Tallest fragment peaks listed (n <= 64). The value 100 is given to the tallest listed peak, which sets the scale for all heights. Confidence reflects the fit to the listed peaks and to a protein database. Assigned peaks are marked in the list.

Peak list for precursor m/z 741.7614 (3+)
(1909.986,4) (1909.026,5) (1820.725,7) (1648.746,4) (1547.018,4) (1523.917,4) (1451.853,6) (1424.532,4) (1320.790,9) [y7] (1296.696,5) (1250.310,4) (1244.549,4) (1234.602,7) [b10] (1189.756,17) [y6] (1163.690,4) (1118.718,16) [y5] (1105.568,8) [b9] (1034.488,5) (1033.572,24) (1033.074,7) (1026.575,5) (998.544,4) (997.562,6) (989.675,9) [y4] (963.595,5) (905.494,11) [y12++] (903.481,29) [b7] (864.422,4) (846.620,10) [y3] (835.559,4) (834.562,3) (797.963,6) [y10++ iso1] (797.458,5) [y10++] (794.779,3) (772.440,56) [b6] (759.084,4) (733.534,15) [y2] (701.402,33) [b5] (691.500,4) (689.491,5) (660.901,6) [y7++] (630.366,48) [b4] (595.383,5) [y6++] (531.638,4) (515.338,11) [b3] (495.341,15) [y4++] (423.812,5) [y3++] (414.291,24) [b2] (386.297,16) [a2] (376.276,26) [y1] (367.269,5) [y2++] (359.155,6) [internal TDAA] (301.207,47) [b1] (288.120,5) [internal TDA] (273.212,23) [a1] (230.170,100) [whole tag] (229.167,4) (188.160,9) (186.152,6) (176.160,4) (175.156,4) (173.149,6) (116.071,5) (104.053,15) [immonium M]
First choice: (tmt)-AITDAAMMAEE(me)LK(tmt)K(tmt)
Conf.: probable
Modifications: a TMT 6/10/11-plex tag on the N-terminus, methylation on E11, a TMT 6/10/11-plex tag on K13 and a TMT 6/10/11-plex tag on K14; Elemental formula: C89[13C]12H174N19[15N]3O28S2; Monoisotopic mass: 2222.2623 Da; Precursor mass error: +0.0 ppm; Intensity explained: 77%; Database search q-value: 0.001; Residues the ladder does not order: none

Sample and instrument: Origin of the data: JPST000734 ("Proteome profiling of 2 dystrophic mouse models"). The origin of the sample is Mus musculus. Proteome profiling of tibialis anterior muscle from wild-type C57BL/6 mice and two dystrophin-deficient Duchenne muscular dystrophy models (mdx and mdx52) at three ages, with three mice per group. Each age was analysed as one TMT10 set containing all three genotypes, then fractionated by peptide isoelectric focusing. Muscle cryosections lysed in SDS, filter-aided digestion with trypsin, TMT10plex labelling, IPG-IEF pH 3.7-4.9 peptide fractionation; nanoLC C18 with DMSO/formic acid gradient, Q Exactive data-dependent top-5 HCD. Recorded for this sample: strain: C57BL/6 background; material: tibialis anterior muscle; health: mixed: healthy and Duchenne muscular dystrophy models; time: 16 weeks of age; multiplexed genotypes: wild type, mdx, mdx52 (3 mice each). For digestion, trypsin was used. Note that the data were acquired on Q Exactive with HCD fragmentation.